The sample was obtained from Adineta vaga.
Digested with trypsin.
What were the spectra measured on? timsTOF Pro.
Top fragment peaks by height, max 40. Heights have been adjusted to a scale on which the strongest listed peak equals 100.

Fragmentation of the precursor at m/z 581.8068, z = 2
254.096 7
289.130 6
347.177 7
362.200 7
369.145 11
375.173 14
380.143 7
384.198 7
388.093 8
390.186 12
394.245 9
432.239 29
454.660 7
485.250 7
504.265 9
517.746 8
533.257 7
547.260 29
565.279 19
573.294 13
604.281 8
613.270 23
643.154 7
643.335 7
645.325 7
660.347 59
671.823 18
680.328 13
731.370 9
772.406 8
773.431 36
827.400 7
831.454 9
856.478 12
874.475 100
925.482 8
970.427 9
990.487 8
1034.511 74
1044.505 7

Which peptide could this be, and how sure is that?
KC(cam)TIIDAWR (firm, 99%)

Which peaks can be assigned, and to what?
432.239: y3, 547.260: y4, 660.347: y5, 773.431: y6, 874.475: y7, 1034.511: y8, 289.130: b2, 390.186: b3, 731.370: b6, 856.478: y7-H2O, 485.250: b4-H2O, 573.294: precursor-NH3 2+